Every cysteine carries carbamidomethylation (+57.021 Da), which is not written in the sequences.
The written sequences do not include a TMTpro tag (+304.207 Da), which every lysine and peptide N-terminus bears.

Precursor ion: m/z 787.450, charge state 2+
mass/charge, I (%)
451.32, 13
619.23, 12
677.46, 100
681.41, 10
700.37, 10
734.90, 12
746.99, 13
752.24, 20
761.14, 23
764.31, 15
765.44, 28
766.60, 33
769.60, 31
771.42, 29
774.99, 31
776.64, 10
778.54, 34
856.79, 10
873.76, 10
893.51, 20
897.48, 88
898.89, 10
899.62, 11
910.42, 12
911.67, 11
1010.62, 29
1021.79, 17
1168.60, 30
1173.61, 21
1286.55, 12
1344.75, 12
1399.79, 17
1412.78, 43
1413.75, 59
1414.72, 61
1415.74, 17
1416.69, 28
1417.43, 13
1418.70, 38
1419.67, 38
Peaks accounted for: 677.46 (y5), 893.51 (y7), 1168.60 (y9), 681.41 (b3), 897.48 (b5), 1010.62 (b6), 1173.61 (b7), 1399.79 (b9), 764.31 (b4-H2O), 765.44 (b4-NH3), 778.54 (prec-H2O^2)
Proposed sequence: TFQTDLYLLR
Match confidence: 99%
Alternative assignments: nothing close
Molecular formula: C67[13C]7H117N15[15N]2O20; Calculated mass: 1572.8836 Da; Bonds covered: 6 of 9; Taxon: Mus musculus; Precursor neutral mass: 1572.885 Da

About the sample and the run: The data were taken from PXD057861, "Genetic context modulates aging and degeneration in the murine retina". The sample was prepared from Mus musculus. Recorded for this sample: material: retina; mixed conditions: nine mouse strains at 4, 12 and 18 months, both sexes, plus pooled carrier channel. Digestion of the proteins employed trypsin. Acquired on Orbitrap Eclipse with CID. The fragment scans are low resolution (about ±0.5 m/z).